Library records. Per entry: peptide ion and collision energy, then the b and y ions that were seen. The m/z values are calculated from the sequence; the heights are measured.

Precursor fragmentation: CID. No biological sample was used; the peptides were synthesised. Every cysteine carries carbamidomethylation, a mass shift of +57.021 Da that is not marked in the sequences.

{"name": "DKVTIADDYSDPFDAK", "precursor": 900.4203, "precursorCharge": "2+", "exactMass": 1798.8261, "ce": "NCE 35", "mass_to_charge": [1653.728,1582.691,1556.712,1467.664,1457.643,1356.595,1243.511,1223.543,1172.474,1108.516,1057.447,1021.484,942.420,858.420,842.907,779.357,743.393,692.325,628.366,577.298,557.329,529.227,511.245,480.245,444.245,343.198,333.177], "i": [3,21,11,4,29,18,68,93,32,8,23,8,22,14,16,11,16,7,10,100,15,3,2,1,4,8,3], "ann": ["b15+","b14+","y14+","b13+","y13+","y12+","y11+","b11+","y10+","b10+","y9+","b9+","y8+","b8+","y15++","y7+","b7+","y6+","b6+","y5+","b5+","y9++","b9++","y4+","b4+","b3+","y3+"]}

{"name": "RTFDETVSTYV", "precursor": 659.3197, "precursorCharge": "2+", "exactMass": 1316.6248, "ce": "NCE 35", "mass_to_charge": [1200.553,1037.490,936.442,849.410,750.342,649.294,600.780,568.298,520.251,519.249,469.229,425.209,382.197,281.150], "i": [9,74,26,100,13,13,83,9,4,9,39,17,9,48], "ann": ["b10+","b9+","b8+","b7+","b6+","b5+","b10++","y5+","b4+","b9++","y4+","b7++","y3+","y2+"]}

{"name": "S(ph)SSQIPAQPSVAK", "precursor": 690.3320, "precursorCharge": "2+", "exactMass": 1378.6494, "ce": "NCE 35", "mass_to_charge": [1233.551,1162.514,910.536,879.361,797.452,629.362,583.212,563.317,519.801,501.303,470.128], "i": [1,1,9,11,100,2,50,3,2,20,6], "ann": ["b12+","b11+","y9+","b8+","y8+","y6+","b5+","y11++","y10++","y5+","b4+"]}

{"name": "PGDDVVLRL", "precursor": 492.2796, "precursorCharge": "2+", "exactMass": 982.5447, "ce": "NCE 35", "mass_to_charge": [886.499,852.457,829.478,714.451,696.356,599.424,583.272,500.355,484.204,443.753,426.732,415.243,401.287,385.135,300.216,288.203,270.108,155.081], "i": [66,2,40,35,15,100,15,97,42,3,94,10,49,81,2,28,36,6], "ann": ["y8+","b8+","y7+","y6+","b7+","y5+","b6+","y4+","b5+","y8++","b8++","y7++","y3+","b4+","y5++","y2+","b3+","b2+"]}

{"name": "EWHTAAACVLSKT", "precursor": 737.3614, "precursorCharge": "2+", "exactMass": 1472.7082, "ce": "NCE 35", "mass_to_charge": [1226.562,1158.594,1139.530,1026.446,1021.535,927.378,920.487,849.450,778.413,767.347,707.376,696.310,677.832,672.840,625.273,613.785,579.800,570.269,554.236,547.345,513.727,511.271,464.193,460.747,453.188,448.277,384.177,335.193,316.129,248.160], "i": [11,5,20,8,18,5,14,17,8,5,29,10,100,11,6,10,23,23,6,5,2,3,1,2,8,5,1,6,2,2], "ann": ["b11+","y11+","b10+","b9+","y10+","b8+","y9+","y8+","y7+","b7+","y6+","b6+","b12++","y12++","b5+","b11++","y11++","b10++","b4+","y5+","b9++","y10++","b8++","y9++","b3+","y4+","b7++","y3+","b2+","y2+"]}

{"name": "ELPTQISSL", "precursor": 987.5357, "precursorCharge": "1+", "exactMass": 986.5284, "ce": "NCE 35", "mass_to_charge": [858.493,856.441,769.409,745.409,682.377,569.293,547.309,419.250], "i": [1,20,11,100,21,7,4,1], "ann": ["y8+","b8+","b7+","y7+","b6+","b5+","y5+","y4+"]}

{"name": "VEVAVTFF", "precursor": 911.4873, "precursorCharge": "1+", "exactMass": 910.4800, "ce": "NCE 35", "mass_to_charge": [746.408,683.376,599.340,584.308,513.271,498.292,414.202,399.224,328.187,313.155], "i": [100,22,25,4,6,34,4,15,6,4], "ann": ["b7+","y6+","b6+","y5+","y4+","b5+","y3+","b4+","b3+","y2+"]}

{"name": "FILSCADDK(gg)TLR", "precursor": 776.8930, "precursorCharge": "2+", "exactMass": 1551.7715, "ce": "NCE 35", "mass_to_charge": [1378.667,1292.626,1265.583,1179.542,1164.535,1092.510,932.480,922.398,861.442,807.371,746.416,703.359,692.344,646.817,631.389,621.307,590.275,546.759,461.276,389.251,374.244,288.203,261.160], "i": [6,26,3,60,7,36,46,9,34,6,28,7,4,100,24,4,39,21,5,11,7,4,15], "ann": ["b11+","y10+","b10+","y9+","b9+","y8+","y7+","b8+","y6+","b7+","y5+","y11++","b6+","y10++","y4+","b5+","y9++","y8++","b4+","y3+","b3+","y2+","b2+"]}

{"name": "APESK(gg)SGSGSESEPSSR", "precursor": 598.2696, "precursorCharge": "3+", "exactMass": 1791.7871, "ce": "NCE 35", "mass_to_charge": [1347.566,1131.491,1002.449,935.406,915.417,878.385,861.382,858.395,812.856,809.845,791.353,771.363,748.335,722.813,714.342,704.819,674.287,662.310,627.310,609.765,583.750,575.278,566.249,540.234,511.723,501.728,468.207,458.212,446.236,439.696,429.701,396.180,386.185,385.172,357.674,349.183,331.659,298.140,262.151,223.622,175.119], "i": [1,3,2,2,4,3,3,4,15,2,11,3,14,2,8,1,37,45,8,4,18,24,30,3,1,11,2,3,100,6,1,2,1,3,4,4,1,5,1,6,1], "ann": ["b13+","b11+","b10+","y9+","b9+","y8+","y16++","b8+","y15++","b16++","y7+","b7+","y14++","b14++","b6+","y13++","b13++","y6+","b5+","b12++","y12++","y5+","b11++","y11++","y10++","b10++","y9++","b9++","y4+","y8++","b8++","y7++","b7++","b4+","b6++","y3+","y6++","b3+","y2+","y4++","y1+"]}

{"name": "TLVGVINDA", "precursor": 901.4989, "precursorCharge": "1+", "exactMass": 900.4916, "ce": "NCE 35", "mass_to_charge": [812.451,800.451,697.424,687.367,588.299,583.381,531.277,470.297,432.209,371.229,319.125], "i": [100,2,17,59,29,41,3,34,12,6,4], "ann": ["b8+","y8+","b7+","y7+","y6+","b6+","y5+","b5+","y4+","b4+","y3+"]}

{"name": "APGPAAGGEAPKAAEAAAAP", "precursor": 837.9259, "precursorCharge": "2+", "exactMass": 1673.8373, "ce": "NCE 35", "mass_to_charge": [1275.633,1210.606,1146.590,1075.553,1004.516,896.484,802.407,780.394,779.368,753.881,744.876,709.357,708.331,673.839,638.320,522.267,465.246,394.208,323.171], "i": [2,1,3,3,3,1,1,100,21,1,32,12,14,4,2,1,2,2,1], "ann": ["b15+","y14+","b14+","b13+","b12+","y10+","y19++","b19++","b10+","y18++","b18++","b17++","b9+","b16++","b15++","b7+","b6+","b5+","b4+"]}